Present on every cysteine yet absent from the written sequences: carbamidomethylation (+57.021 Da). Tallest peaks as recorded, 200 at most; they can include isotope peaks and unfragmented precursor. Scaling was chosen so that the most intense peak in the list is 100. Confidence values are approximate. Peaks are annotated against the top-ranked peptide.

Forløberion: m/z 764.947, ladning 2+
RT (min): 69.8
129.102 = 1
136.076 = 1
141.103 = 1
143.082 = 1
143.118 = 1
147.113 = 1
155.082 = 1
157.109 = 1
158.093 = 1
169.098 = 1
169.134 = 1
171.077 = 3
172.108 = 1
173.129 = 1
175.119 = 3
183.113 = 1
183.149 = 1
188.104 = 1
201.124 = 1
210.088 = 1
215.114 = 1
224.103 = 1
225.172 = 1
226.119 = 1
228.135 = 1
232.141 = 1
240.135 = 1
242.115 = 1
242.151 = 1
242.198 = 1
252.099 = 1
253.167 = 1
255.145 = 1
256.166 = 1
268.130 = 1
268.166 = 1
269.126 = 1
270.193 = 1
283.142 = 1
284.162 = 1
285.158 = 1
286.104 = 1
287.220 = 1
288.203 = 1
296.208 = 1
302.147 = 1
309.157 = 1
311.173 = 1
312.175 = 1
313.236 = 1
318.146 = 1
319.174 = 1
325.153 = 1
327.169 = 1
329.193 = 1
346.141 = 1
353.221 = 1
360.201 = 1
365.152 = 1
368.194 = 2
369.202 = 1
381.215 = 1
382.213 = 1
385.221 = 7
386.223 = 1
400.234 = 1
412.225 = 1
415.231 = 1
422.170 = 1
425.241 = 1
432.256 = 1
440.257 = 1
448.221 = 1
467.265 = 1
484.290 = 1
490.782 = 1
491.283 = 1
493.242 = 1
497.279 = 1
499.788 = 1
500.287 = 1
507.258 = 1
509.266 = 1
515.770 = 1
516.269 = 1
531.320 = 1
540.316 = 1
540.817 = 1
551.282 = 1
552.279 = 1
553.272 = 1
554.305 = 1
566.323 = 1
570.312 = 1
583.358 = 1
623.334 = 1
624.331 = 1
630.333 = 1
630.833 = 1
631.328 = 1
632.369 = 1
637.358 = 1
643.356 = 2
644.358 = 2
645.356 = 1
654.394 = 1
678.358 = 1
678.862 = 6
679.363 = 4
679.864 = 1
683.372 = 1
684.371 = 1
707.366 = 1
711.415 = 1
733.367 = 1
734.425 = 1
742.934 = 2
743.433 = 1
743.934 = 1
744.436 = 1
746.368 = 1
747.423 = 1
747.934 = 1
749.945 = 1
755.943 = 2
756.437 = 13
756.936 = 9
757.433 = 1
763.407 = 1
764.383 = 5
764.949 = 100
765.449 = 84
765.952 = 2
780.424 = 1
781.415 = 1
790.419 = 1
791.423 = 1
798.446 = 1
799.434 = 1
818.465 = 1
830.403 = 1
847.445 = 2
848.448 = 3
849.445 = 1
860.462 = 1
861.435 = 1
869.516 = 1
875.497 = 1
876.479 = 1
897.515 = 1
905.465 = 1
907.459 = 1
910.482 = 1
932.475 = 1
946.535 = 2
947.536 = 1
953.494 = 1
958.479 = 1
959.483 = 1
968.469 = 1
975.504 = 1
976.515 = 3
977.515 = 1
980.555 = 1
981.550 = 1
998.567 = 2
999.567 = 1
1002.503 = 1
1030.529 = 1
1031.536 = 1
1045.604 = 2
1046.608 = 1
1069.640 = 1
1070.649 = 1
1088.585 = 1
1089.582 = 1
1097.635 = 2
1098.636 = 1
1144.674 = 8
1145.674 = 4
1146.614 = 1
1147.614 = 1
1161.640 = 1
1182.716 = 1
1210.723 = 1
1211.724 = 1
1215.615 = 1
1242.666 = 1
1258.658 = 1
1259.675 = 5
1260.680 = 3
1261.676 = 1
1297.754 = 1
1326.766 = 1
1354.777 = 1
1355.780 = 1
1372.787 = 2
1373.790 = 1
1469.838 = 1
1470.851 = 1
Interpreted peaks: y1 +R (175.119); y2 +G (232.141); y3 +S (319.174); y4 +L (432.256); y5 +V (531.320); y6 +T (632.369); y9 +GSV (875.497); y10 +A (946.535); y11 +V (1045.604); y12 +V (1144.674); y14 +LD (1372.787); b2 +RL (270.193); b3 +D (385.221); b4 +V (484.290); b5 +V (583.358); b6 +A (654.394); b7 +G (711.415); b8 +S (798.446); b9 +V (897.515); b10 +T (998.567); b10(2+) (499.788); b11 +V (1097.635); b12 +L (1210.723); b13 +S (1297.754); b14 +G (1354.777); y1-H2O (157.109); y1-NH3 (158.093); y2-NH3 (215.114); y3-NH3 (302.147); y4-NH3 (415.231); y13-NH3 (1242.666); b2-NH3 (253.167); b3-NH3 (368.194); b4-NH3 (467.265); b8-NH3 (781.415); b9-H2O(2+) (440.257); b10-H2O (980.555); b10-H2O(2+) (490.782); b11-H2O(2+) (540.316); a2 (242.198); a11 (1069.640); precursor-H2O(2+) (755.943); precursor-NH3(2+) (756.437); precursor(2+) (764.949); internal VT-CO (173.129); internal VT-H2O (183.113); internal VT (201.124); internal VAG (228.135); b3-NH3 isotope (369.202); b3 isotope (386.223); b10-H2O(2+) isotope (491.283); b10(2+) isotope (500.287); b11-H2O(2+) isotope (540.817); precursor-NH3(2+) isotope (756.936); precursor-NH3(2+) 2nd isotope (757.433); precursor(2+) isotope (765.449); precursor(2+) 2nd isotope (765.952); y10 isotope (947.536); b10-H2O isotope (981.550); b10 isotope (999.567); y11 isotope (1046.608); a11 isotope (1070.649); b11 isotope (1098.636); y12 isotope (1145.674); b12 isotope (1211.724); b14 isotope (1355.780); y14 isotope (1373.790)
Candidate sequences:
- RLDVVAGSVTVLSGR (0.99)
Intensity explained: 74% | Cleavages seen: 14 of 14 | From protein: EMILIN-1 (EMILIN1, Q9Y6C2) | Location: 368-382 | Measured neutral mass: 1527.879 Da | Order taken from the database: none

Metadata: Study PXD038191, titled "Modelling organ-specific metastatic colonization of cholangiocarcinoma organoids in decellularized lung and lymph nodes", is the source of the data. The sample was sourced from Homo sapiens. enzyme=trypsin. The spectra come from Orbitrap Fusion Lumos, and fragmentation was by HCD.